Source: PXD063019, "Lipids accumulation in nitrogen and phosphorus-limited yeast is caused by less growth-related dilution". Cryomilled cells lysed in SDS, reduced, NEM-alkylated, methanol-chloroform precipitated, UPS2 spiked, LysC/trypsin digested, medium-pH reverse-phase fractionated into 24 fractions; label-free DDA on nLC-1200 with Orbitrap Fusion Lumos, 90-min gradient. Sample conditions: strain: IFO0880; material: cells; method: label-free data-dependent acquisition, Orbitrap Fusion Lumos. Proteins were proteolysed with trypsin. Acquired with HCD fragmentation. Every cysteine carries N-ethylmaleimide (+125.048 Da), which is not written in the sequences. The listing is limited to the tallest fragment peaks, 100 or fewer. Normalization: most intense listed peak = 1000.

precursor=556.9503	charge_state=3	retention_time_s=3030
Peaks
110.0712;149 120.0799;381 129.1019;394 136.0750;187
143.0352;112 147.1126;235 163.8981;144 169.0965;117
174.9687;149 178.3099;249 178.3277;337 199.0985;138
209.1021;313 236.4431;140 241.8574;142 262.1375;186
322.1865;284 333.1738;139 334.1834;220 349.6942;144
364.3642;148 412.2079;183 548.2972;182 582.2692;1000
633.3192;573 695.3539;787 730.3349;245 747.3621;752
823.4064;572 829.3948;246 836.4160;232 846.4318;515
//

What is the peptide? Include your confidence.
AHLMEIQVNGGSVADK
Probability: 99%
Close rivals: n/a

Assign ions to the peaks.
110.07 (immonium H), 129.10 (y1-H2O), 147.11 (y1), 209.10 (b2), 262.14 (y2), 322.19 (b3), 333.17 (y3), 412.21 (b7++), 582.27 (b5), 633.32 (y7), 695.35 (b6), 730.33 (y8-NH3), 747.36 (y8), 823.41 (b7), 829.39 (y9-NH3), 846.43 (y9)

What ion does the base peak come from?
The peak at m/z 582.2692 is the ion b5, which here means the first 5 residues (AHLME), charge 1+.